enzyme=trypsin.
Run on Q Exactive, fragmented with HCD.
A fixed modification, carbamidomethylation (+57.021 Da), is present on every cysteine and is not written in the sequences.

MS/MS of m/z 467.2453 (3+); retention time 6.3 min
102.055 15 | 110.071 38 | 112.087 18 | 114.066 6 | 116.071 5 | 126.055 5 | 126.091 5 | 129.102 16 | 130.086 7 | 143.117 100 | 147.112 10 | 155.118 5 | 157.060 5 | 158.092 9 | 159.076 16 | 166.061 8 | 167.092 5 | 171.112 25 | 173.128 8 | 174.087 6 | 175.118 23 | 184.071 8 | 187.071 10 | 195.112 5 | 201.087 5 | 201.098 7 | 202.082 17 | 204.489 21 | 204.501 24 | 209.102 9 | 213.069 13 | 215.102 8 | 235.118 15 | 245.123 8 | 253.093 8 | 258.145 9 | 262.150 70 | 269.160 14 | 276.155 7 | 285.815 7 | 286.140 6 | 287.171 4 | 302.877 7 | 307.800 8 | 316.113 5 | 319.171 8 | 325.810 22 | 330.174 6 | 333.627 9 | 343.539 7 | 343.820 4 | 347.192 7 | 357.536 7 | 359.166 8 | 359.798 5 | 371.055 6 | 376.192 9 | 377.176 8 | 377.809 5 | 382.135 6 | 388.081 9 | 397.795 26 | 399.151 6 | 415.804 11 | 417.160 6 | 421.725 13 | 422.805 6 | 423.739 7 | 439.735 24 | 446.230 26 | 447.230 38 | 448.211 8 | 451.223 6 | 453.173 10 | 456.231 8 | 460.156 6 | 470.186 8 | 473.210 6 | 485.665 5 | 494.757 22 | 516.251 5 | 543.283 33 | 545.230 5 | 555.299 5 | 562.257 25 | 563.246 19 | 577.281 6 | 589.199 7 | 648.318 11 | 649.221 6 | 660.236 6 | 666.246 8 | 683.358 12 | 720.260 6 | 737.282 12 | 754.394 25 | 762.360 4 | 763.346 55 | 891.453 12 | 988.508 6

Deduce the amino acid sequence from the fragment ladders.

Converting the precursor at m/z 467.2453 (3+) to neutral mass gives 1398.714 Da.

y ions in order from the C-terminus, measured from water plus a proton (19.018):
y1 175.118: +156.100 = R
y2 262.150: +87.032 = S
y3 319.171: +57.021 = G
y4 456.231: +137.060 = H
y5 555.299: +99.068 = V
y6 683.358: +128.059 = Q
y7 754.394: +71.036 = A
y8 891.453: +137.059 = H
y9 988.508: +97.055 = P
What is left from the last y ion to MH+: 411.21 = a stretch that the mass alone does not identify

These singly charged ions give only part of the sequence: [411.21]PHAQVHGSR.

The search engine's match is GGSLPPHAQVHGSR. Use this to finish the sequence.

411.21 Da is GGSLP, whose residues add up to 411.212.
Peptide mass: 1398.712 Da (calculated).

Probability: 99%
Matched peaks: 175.118 [y1+] | 262.150 [y2+] | 319.171 [y3+] | 456.231 [y4+] | 555.299 [y5+] | 683.358 [y6+] | 754.394 [y7+] | 891.453 [y8+] | 446.230 [y8++] | 988.508 [y9+] | 494.757 [y9++] | 543.283 [y10++] | 202.082 [b3+] | 158.092 [y1-NH3+] | 245.123 [y2-NH3+] | 184.071 [b3-H2O+] | 174.087 [a3+] | 258.145 [internal-GSL] | 110.071 [immonium H] | 112.087 [immonium R-NH3]
Probable co-eluting peptide: AVDAETAEK [z=2] - 147.112 [y1+] | 171.112 [b2+] | 276.155 [y2+] | 286.140 [b3+] | 347.192 [y3+] | 577.281 [y5+] | 648.318 [y6+] | 763.346 [y7+]